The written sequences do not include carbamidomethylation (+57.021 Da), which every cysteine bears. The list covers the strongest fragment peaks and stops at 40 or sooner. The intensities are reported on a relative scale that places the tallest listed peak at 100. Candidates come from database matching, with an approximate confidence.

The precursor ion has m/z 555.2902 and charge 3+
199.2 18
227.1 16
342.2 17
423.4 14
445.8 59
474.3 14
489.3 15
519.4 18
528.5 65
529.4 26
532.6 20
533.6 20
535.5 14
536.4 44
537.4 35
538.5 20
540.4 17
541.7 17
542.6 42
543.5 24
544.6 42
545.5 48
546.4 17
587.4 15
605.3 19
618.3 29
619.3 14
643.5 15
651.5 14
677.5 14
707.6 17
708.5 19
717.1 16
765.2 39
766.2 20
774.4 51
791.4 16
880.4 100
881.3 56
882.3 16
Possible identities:
#1 HPSE(+14.02)IVNVGDEINVK (confidence 0.35)
#2 something unlisted (confidence 0.65)
Measured neutral mass: 1662.849 Da
Labelled peaks:
342.2 y3-18
445.8 b8^2+
474.3 b9^2+
587.4 b11-18^2+
677.5 b6
717.1 y6
774.4 y7
791.4 b7

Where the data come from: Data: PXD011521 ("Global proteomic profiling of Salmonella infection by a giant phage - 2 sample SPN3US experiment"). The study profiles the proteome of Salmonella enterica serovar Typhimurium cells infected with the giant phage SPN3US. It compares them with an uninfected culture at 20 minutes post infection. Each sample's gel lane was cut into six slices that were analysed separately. Protein digestion was performed with trypsin. What were the spectra measured on? LTQ Orbitrap Velos. Fragment m/z values are accurate only to about 0.5.